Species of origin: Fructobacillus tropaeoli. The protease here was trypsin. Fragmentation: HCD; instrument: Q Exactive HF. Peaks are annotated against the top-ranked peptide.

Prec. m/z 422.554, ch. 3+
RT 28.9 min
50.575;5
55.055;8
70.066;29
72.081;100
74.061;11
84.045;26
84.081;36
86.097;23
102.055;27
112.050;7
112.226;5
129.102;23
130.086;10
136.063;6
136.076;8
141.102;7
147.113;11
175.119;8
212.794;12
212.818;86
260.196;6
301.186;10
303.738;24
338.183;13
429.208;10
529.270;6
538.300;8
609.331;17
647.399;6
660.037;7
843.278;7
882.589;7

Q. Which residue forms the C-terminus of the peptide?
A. Arginine [R].

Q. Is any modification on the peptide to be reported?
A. None.

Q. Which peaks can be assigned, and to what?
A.
72.081  immonium V
74.061  immonium T
84.045  immonium E-18
84.081  immonium K-17
102.055  immonium E
136.076  immonium Y
175.119  y1
338.183  y2
429.208  b4
538.300  y4
609.331  y5

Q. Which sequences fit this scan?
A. {"KGDQVEATVYR": "near certain, 99%"}

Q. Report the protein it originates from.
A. Contains S1 domains (R53137_KAKDMLNK_00094, A0ABN9YLV5), residues 156 to 166 (shared; other genes: 1).

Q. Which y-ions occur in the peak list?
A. y1, y2, y4 and y5.

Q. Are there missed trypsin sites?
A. 1 missed: after K1.